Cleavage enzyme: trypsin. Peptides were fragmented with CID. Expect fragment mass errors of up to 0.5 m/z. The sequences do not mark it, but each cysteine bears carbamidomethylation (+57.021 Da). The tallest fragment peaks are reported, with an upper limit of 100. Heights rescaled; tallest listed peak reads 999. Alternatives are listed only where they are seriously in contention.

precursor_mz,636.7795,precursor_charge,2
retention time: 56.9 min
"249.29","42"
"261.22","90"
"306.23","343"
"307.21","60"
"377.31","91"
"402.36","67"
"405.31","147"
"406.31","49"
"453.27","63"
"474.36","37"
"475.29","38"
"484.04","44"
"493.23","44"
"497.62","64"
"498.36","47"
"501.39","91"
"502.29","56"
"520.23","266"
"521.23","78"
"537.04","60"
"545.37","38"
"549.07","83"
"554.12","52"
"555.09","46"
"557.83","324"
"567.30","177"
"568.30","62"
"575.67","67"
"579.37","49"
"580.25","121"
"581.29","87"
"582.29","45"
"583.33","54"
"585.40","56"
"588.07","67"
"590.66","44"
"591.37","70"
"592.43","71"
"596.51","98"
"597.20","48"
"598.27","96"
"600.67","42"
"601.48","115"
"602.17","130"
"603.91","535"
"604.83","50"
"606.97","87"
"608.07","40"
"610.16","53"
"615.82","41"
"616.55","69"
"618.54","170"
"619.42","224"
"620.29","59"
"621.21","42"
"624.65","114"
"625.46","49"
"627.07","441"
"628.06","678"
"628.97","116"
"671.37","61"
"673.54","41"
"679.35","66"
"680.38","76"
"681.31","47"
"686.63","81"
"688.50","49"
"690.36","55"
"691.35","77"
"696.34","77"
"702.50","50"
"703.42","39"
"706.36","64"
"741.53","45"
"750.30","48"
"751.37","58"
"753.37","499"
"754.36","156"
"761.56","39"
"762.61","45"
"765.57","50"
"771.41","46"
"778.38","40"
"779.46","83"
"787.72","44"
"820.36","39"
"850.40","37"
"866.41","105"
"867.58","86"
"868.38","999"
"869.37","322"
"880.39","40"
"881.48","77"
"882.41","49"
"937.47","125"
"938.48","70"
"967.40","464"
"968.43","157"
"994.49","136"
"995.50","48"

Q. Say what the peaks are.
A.
m/z 453.27: y3 +YDR
m/z 567.30: y4 +N
m/z 696.34: y5 +E
m/z 753.37: y6 +G
m/z 868.38: y7 +D
m/z 967.40: y8 +V
m/z 557.83: y9(2+) +F
m/z 306.23: b3 +TGF
m/z 405.31: b4 +V
m/z 520.23: b5 +D
m/z 706.36: b7 +GE
m/z 820.36: b8 +N
m/z 679.35: y5-NH3
m/z 850.40: y7-H2O
m/z 377.31: a4 or y6(2+)
m/z 628.06: precursor-H2O(2+)
m/z 406.31: b4 iso1
m/z 521.23: b5 iso1
m/z 568.30: y4 iso1
m/z 754.36: y6 iso1
m/z 869.37: y7 iso1
m/z 968.43: y8 iso1

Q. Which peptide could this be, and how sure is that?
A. TGFVDGENYDR (99%)

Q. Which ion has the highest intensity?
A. m/z 868.38 is y7: the last 7 residues (DGENYDR), charge 1+.

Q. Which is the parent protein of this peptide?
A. Methyltransferase type 11 domain-containing protein (A0A8W8J5X7), residues 11 to 21.